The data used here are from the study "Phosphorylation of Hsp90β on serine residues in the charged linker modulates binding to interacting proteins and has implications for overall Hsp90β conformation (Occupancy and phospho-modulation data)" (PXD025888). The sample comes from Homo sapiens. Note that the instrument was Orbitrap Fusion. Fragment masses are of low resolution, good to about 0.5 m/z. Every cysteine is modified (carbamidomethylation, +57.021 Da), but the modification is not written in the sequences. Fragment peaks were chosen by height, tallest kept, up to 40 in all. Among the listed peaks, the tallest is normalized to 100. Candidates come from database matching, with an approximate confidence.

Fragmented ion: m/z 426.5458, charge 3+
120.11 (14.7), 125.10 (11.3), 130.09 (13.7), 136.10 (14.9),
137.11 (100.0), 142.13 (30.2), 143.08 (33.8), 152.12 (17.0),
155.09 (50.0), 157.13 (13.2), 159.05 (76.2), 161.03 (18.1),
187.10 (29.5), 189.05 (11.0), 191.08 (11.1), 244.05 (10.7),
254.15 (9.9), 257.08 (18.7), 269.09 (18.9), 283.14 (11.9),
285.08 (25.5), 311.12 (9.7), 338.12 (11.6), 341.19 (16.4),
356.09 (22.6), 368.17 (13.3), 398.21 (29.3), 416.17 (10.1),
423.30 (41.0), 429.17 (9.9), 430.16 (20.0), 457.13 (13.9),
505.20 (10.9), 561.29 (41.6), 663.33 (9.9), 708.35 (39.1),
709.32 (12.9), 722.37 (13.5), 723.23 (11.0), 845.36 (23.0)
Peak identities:
ion	m/z
imm. F	120.11
imm. Y	136.10
y1-H2O	137.11
y1	155.09
imm. W	159.05
a2	187.10
y2	341.19
y3	398.21
y6^2	423.30
y4	561.29
y5	708.35
y5+i	709.32
y6	845.36
Possible sequences:
1. LTSMHFYGWK[Label:13C(6)15N(2)] [0.99]
Modifications: a heavy SILAC label on K10
Theoretical neutral mass: 1276.6154 Da
Precursor mass error: +0.1 ppm
Share of listed intensity explained: 54%
Bond coverage: 6 of 9
From protein: Ribonucleoside-diphosphate reductase large subunit (RRM1, P23921)
Location: 720-729
Protein's organism: Homo sapiens
Neutral mass: 1276.616 Da
Residues whose order the peaks leave open: L1-M4